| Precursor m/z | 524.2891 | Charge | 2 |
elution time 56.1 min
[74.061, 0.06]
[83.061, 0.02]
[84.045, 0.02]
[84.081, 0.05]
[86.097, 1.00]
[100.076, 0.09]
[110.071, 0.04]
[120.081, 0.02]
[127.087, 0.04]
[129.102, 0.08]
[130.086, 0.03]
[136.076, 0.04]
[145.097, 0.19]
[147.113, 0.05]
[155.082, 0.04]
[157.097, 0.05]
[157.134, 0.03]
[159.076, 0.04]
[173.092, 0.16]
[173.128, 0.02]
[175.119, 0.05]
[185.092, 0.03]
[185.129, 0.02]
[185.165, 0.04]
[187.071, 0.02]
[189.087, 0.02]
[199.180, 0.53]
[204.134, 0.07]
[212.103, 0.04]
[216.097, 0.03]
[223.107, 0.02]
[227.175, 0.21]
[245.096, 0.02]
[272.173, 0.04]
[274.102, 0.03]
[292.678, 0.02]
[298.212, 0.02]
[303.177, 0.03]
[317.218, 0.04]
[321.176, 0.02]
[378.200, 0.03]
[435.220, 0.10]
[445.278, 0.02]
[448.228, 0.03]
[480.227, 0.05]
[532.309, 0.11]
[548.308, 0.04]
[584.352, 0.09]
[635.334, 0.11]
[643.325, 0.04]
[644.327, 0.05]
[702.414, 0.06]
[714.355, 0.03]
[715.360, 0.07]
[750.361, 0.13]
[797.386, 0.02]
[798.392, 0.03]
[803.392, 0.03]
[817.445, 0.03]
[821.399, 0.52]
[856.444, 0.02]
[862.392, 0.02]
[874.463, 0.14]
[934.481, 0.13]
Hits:
- ILADSLGGSSK	99%
Theoretical neutral mass: 1046.5608 Da
Precursor error: +2.7 ppm
Share of listed intensity explained: 61%
Cleavages seen: 9 of 10
Observed mass: 1046.564 Da
Residues whose order the peaks leave open: none
Fragment assignments: 84.081 imm. K-NH3 | 86.097 imm. L/I | 129.102 y1-H2O | 130.086 y1-NH3 | 147.113 y1 | 157.134 LA-CO internal | 159.076 AD-CO internal | 185.129 LA internal | 187.071 AD internal | 199.180 a2 | 227.175 b2 | 274.102 ADS internal | 298.212 b3 | 321.176 y3 | 378.200 y4 | 435.220 y5 | 548.308 y6 | 635.334 y7 | 750.361 y8 | 803.392 y9-H2O | 821.399 y9 | 934.481 y10
Probably mixed in: ATGDGLSQLGK (2+, m/z 523.78): 173.092 b2 | 204.134 y2 | 317.218 y3 | 445.278 y4 | 532.309 y5 | 702.414 y7 | 817.445 y8 | 874.463 y9

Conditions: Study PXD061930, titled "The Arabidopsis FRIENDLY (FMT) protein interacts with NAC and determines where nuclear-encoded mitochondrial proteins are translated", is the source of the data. Sample: Arabidopsis thaliana. The sample: material: seedlings; time: 8 days growth, 6 h biotin labelling; medium: liquid medium; extract: streptavidin-purified biotinylated proteins, on-bead trypsin digest. Cleavage enzyme: trypsin. Source instrument: Q Exactive Plus.